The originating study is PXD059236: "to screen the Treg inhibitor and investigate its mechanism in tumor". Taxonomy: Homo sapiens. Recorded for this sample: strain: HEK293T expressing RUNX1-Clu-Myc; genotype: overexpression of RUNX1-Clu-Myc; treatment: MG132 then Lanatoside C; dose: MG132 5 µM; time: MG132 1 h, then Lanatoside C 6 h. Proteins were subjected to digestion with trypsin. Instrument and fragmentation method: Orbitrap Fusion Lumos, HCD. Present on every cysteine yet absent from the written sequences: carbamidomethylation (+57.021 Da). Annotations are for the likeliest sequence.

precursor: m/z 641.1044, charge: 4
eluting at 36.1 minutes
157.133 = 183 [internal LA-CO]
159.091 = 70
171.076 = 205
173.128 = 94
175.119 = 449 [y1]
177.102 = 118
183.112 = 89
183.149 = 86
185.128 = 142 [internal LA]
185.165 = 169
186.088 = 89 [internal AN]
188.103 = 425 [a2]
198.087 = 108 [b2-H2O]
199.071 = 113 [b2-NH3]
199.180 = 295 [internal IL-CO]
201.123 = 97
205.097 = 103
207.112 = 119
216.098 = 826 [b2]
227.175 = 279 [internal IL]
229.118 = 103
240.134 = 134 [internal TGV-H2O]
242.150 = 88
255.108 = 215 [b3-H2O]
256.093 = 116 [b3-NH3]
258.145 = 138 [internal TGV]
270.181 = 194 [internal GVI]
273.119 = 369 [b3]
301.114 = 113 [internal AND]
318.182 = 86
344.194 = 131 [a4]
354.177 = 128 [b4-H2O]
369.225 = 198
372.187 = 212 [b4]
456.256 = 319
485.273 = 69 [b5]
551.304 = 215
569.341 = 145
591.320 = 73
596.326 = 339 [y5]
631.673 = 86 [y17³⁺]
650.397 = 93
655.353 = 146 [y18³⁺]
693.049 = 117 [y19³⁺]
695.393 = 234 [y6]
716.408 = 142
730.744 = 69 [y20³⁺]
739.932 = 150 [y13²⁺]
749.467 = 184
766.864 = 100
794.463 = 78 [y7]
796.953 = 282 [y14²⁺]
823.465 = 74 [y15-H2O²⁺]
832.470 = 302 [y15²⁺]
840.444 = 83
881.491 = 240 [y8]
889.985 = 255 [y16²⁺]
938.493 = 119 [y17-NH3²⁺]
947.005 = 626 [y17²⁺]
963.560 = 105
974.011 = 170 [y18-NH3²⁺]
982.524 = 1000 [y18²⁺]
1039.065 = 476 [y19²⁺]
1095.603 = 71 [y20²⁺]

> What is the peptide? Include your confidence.
NTGVILANDANAERLKSVVGNLHR (confident)

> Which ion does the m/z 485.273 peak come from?
The signal at m/z 485.273 is annotated b5: the first 5 residues (NTGVI), charge 1+.

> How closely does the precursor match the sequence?
m/z calculated: 641.1031. Resulting error: +2.0 ppm.

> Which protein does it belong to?
28S rRNA (cytosine(4447)-C(5))-methyltransferase (NOP2, P46087), residues 408 to 431.